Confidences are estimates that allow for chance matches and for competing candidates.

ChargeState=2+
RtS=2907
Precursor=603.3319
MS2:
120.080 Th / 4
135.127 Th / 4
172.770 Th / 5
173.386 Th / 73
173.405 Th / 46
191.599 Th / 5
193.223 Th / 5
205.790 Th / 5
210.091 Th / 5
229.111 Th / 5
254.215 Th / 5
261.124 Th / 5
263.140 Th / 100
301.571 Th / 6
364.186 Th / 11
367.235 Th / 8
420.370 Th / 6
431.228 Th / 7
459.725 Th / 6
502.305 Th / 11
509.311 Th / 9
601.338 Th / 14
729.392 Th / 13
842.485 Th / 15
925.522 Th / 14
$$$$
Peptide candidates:
1. YPLGVAAGITPF (prob. 0.99)
Mods: none
Share of listed intensity explained: 52%
Backbone bonds with an ion: 6 of 11
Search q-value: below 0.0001
From protein: methylmalonate-semialdehyde dehydrogenase (CoA acylating) (bauC, A0A0D8FXH6)
Location: 139-150
Protein's organism: Ferrimicrobium acidiphilum
Specificity: one end was not made by the enzyme
Peak annotations: {"120.080": "immonium F", "261.124": "b2", "263.140": "y2", "364.186": "y3", "367.235": "int. PLGV", "431.228": "b4", "509.311": "int. PLGVAA", "601.338": "b6", "729.392": "b8", "842.485": "b9", "925.522": "b10-18"}

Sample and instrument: Species sampled: Ferrimicrobium acidiphilum DSM 19497. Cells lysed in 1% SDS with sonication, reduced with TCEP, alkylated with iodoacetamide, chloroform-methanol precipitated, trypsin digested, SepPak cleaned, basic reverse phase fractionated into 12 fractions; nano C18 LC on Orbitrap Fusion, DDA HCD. Conditions of this sample: run type: fraction series; strain: DSM 19497; material: cells; fraction: basic reverse phase fraction 02. Peptides were produced with trypsin as the protease. Measured on Orbitrap Fusion (HCD).